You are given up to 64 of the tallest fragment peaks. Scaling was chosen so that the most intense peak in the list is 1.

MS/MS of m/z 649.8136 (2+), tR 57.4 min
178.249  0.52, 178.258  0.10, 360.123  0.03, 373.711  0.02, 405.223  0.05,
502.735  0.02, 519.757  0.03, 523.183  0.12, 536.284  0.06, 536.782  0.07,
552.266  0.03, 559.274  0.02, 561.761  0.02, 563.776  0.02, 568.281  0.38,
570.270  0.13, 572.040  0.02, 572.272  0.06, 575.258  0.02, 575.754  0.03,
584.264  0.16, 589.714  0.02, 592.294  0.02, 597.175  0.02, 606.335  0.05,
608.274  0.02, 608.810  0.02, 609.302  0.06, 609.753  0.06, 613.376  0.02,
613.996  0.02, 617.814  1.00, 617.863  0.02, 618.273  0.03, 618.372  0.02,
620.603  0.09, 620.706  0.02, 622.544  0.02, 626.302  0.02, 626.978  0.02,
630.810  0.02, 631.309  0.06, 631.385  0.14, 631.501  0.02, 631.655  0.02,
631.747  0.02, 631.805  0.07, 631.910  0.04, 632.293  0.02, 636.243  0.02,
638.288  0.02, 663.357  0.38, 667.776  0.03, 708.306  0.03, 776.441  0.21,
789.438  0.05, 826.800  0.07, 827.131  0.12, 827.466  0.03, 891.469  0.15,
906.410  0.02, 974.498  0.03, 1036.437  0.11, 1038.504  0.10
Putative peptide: YPM(ox)DLGGRNFL
How sure: 99%
Alternative assignments: nothing close
Chemical formula: C58H87N15O17S; Error: +0.1 ppm; Cleavages seen: 8 of 10; Neutral mass: 1297.613 Da; Order not shown by the fragments: G7-R8, N9-F10
Peaks accounted for: 360.12: internal PM(ox)D | 519.76: y9²⁺ | 523.18: b4 | 536.28: y10-CH4SO²⁺ | 536.78: y10-CH4SO²⁺ 13C | 559.27: y10-H2O²⁺ | 568.28: y10²⁺ | 572.27: b5-CH4SO | 575.26: b10-H2O²⁺ | 575.75: b10-NH3²⁺ | 584.26: b10²⁺ | 606.34: y5 | 617.81: precursor-CH4SO²⁺ | 663.36: y6 | 776.44: y7 | 891.47: y8 | 906.41: b8 | 974.50: y9-CH4SO | 1038.50: y9

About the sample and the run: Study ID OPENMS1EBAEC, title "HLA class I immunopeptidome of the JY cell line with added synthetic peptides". The sample originates from Homo sapiens. Sample conditions: strain: JY cell line. Peptides analyzed as is, no protease digest. Fragmentation used: CID.